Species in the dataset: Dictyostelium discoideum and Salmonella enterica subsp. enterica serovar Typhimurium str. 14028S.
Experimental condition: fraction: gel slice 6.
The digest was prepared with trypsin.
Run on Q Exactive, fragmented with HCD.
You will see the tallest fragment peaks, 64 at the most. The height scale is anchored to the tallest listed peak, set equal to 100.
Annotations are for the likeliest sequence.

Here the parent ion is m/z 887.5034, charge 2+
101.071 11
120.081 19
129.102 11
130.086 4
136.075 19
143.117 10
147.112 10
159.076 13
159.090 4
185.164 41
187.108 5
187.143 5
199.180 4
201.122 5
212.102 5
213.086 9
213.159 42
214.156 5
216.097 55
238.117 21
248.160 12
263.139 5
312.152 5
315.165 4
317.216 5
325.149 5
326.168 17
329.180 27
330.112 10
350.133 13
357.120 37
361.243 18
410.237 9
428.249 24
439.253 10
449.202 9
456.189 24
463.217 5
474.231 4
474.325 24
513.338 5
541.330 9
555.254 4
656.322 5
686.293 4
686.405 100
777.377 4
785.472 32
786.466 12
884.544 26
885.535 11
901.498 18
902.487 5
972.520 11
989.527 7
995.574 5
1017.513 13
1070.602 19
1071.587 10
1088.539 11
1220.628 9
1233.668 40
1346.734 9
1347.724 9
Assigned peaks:
101.071  imm Q
129.102  y1-H2O
130.086  y1-NH3
136.075  imm Y
147.112  y1
185.164  a2
187.108  internal VS
213.086  internal PD
213.159  b2
216.097  internal SQ
248.160  y2
312.152  internal VPD
315.165  internal VSQ
326.168  internal PDI
329.180  internal SQI
350.133  internal YE[Carbamidomethyl]
361.243  y3
410.237  b4-H2O
428.249  b4
439.253  internal PDIL
449.202  internal YE[Carbamidomethyl]V
463.217  internal IYE[Carbamidomethyl]
474.325  y4
513.338  a5
541.330  b5
686.405  y6
785.472  y7
884.544  y8
989.527  b8
1070.602  y9
1233.668  y10
Rank 1: LVSQIYE[Carbamidomethyl]VVPDILTK (75%)
Observed mass: 1772.992 Da